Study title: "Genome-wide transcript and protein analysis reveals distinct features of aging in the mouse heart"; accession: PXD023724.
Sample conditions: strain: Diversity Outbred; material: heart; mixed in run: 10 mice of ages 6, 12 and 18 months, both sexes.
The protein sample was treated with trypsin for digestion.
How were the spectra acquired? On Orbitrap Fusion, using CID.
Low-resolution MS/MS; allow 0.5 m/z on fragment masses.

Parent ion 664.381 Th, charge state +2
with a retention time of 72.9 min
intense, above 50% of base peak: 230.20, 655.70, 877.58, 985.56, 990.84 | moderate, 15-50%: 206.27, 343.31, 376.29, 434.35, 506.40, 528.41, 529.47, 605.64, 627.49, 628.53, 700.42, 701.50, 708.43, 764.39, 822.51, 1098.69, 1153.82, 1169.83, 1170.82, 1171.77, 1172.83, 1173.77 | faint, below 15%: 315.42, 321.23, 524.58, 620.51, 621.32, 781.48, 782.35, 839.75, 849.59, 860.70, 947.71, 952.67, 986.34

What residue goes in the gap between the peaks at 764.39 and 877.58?
Spacing 113.19 -> leucine or isoleucine (L/I), residue mass 113.08.

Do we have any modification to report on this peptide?
Yes. To be listed: a TMT 6/10/11-plex tag on the N-terminus.

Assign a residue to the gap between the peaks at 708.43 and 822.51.
Observed 114.08, residue mass 114.04, matched to asparagine (N).

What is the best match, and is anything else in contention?
(tmt)-LYNSGLLYR, probability 0.99

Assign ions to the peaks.
- y8, 985.56
- b6, 877.58
- precursor-18^2, 655.70
- b5, 764.39
- b1, 343.31
- b8, 1153.82
- y7, 822.51
- y3-17, 434.35
- b2, 506.40
- y6, 708.43
- a6, 849.59
- b3, 620.51
- y2-17, 321.23
- a1, 315.42

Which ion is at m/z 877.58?
m/z 877.58 = b6; the first 6 residues (LYNSGL), charge 1+.

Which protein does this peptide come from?
Valine--tRNA ligase, mitochondrial (Vars2, Q3U2A8), residues 264 to 272.